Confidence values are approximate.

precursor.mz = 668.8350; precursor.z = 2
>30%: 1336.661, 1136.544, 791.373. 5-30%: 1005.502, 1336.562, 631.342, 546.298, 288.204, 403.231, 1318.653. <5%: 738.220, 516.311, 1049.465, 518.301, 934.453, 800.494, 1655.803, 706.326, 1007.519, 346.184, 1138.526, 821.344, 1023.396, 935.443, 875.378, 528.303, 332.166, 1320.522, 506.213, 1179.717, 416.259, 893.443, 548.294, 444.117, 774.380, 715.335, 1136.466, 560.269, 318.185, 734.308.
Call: SIMK[+86.0368]C[+57.0215]DIDIR
Confidence: high
Formula: C55H97N15O19S2
Theoretical neutral mass: 1335.6527 Da
Mass error: +2.1 ppm
Share of listed intensity explained: 82%
Observed mass: 1335.655 Da
Cleavage: one end was not made by the enzyme
Order not shown by the fragments: S1-I2, I9-R10
Ion assignments: 1336.661 [p]; 1136.544 [y(8)]; 791.373 [y(6)]; 1005.502 [y(7)]; 631.342 [y(5)]; 546.298 [b(4)]; 288.204 [y(2)]; 403.231 [y(3)]; 516.311 [y(4)]; 1049.465 [b(8)]; 518.301 [a(4)]; 706.326 [b(5)]; 332.166 [b(3)]; 506.213 [int MK[+86.0368]C[+57.0215]]; 560.269 [y(8)-NH3++]

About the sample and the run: The sample is from Mus musculus. Sample details: material: kidney. Proteolytic enzyme: trypsin. Instrument | timsTOF Pro. Processing: isotope clusters collapsed and converted to charge 1; other peaks left as measured.